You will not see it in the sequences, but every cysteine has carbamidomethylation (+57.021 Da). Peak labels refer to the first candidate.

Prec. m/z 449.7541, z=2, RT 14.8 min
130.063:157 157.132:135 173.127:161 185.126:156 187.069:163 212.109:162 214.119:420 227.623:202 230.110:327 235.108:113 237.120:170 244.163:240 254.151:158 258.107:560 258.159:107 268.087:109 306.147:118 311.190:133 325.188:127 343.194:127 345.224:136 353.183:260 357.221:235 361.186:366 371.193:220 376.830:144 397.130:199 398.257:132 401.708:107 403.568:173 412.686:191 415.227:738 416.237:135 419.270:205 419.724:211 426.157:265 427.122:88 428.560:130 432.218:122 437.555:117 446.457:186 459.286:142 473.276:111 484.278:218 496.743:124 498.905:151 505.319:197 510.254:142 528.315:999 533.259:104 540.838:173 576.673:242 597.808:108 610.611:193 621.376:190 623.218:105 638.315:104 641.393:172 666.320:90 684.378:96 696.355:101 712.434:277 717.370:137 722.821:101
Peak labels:
244.16,y2
415.23,y4
528.32,y5
641.39,y6
712.43,y7
187.07,b2
258.11,b3
371.19,b4
484.28,b5
353.18,b4-H2O
638.32,b7-NH3
230.11,a3
343.19,a4
First choice: ADAILGNPK (confidence 0.98)
Mods: none; Chemical formula: C39H67N11O13; Theoretical neutral mass: 897.4920 Da; Mass error: +1.9 ppm; Cleavages seen: 5 of 8; Protein match: Hemoglobin fetal subunit beta (P02081); Organism: Bos taurus; Observed mass: 897.494 Da; Termini: one end was not made by the enzyme; Order not shown by the fragments: A1-D2, G6-N7, P8-K9

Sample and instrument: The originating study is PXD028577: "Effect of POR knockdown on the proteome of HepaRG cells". The sample was taken from Homo sapiens. Conditions of this sample: strain: HepaRG; material: differentiated HepaRG cells. The peptides come from proteins digested with trypsin. Run on 6550 iFunnel Q-TOF LC/MS.